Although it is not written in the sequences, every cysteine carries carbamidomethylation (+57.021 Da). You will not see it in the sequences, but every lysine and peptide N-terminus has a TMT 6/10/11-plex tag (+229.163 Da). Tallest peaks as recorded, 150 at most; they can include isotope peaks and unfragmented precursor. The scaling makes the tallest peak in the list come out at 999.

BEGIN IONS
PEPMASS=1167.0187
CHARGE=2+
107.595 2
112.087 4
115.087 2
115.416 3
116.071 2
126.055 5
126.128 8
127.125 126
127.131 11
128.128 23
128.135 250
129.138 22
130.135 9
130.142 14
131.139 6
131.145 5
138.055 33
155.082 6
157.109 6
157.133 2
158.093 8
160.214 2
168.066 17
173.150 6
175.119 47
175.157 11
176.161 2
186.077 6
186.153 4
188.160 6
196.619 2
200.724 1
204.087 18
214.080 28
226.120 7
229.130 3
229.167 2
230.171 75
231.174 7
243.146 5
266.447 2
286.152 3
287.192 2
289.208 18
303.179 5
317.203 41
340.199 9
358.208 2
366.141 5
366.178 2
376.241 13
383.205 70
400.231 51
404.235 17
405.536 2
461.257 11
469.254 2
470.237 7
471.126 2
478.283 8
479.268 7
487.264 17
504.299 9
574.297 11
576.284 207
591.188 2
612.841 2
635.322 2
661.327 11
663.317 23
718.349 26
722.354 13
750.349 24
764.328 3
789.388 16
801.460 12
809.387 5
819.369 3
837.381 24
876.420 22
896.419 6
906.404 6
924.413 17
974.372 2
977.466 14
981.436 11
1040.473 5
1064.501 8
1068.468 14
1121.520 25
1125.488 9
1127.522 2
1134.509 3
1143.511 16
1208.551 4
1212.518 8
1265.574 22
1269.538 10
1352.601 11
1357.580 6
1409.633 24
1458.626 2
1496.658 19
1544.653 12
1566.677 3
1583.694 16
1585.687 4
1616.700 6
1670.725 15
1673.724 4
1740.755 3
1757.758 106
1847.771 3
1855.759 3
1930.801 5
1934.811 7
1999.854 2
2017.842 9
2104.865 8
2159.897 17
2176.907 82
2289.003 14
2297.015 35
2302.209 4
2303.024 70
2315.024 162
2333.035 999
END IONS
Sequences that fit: {"SSGN(deam)SSSSGSGSGSTSAGSSSPGAR": "near certain"}
Modifications: deamidation on N4 | Elemental formula: C84[13C]4H146N29[15N]O44 | Mass error: +0.6 ppm | Matched intensity: 79% | Cleavages seen: 23 of 24 | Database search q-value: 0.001 | Precursor neutral mass: 2332.023 Da | Order not fixed by the main ion series: G23-A24
Identified fragments: 2333.035 parent, 128.135 reporter, 576.284 b4, 127.125 reporter, 1757.758 y21, 230.171 cleaved tag, 383.205 y4-NH3, 400.231 y4, 175.119 y1, 317.203 b1, 718.349 y8, 1121.520 y13, 1409.633 y17, 837.381 b7, 750.349 b6, 128.128 reporter, 663.317 b5, 876.420 y10, 129.138 reporter, 1265.574 y15, 1496.658 y18, 289.208 a1, 924.413 b8, 487.264 y5, 404.235 b2, 1583.694 y19, 789.388 y9, 1670.725 y20, 1068.468 b10, 130.142 reporter, 977.466 y11, 722.354 a6, 376.241 a2, 1544.653 b16, 981.436 b9, 127.131 reporter, 1352.601 y16, 461.257 b3, 661.327 y7, 574.297 y6, 1269.538 b13, 1125.488 b11, 130.135 reporter, 1064.501 y12, 126.128 reporter, 158.093 y1-NH3, 1212.518 b12, 231.174 cleaved tag+i, 226.120 int PGA, 470.237 y5-NH3, 157.109 y1-H2O, 131.139 reporter, 896.419 a8, 906.404 b8-H2O, 131.145 reporter, 809.387 a7, 303.179 y3, 1040.473 a10, 112.087 imm(R-NH3), 1208.551 y14, 229.130 y2-NH3, 286.152 y3-NH3, 1566.677 y19-NH3, 819.369 b7-H2O, 1855.759 y22-NH3, 469.254 y5-H2O, 635.322 a5

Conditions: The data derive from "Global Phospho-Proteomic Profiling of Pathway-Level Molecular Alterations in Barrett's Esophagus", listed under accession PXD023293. Sample species: Homo sapiens. Peptides were produced with trypsin as the protease. Instrument of acquisition: Q Exactive HF-X. The software merged each recognised isotope cluster into one peak at charge 1.